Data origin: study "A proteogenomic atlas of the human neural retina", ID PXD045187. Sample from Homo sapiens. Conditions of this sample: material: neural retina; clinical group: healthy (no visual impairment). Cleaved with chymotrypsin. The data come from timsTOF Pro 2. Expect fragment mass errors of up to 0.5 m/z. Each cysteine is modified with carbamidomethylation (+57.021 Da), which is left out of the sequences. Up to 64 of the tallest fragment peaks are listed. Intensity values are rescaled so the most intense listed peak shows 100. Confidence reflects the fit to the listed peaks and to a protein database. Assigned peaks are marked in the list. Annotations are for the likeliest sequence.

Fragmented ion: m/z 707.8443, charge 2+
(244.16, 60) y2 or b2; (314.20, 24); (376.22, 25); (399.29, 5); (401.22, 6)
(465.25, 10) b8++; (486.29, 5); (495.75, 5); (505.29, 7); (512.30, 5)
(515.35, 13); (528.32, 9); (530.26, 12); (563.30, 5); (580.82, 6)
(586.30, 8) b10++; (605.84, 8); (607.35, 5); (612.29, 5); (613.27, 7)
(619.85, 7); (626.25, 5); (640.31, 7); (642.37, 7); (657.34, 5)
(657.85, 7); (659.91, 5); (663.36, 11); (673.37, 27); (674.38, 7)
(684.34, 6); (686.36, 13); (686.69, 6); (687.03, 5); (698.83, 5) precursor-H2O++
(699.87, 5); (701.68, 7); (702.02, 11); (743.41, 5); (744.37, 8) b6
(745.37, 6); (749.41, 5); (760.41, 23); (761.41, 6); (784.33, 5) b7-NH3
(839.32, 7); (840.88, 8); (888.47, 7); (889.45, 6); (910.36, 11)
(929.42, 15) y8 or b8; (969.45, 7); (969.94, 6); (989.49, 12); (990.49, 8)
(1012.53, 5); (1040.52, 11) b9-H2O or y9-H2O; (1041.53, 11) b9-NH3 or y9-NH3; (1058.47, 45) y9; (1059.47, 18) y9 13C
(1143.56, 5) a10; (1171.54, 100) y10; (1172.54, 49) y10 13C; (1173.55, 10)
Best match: RSLEEEGQELPQ (uncertain); DIM(+15.99)EANLPSPSPK (outside chance)
Observed mass: 1413.674 Da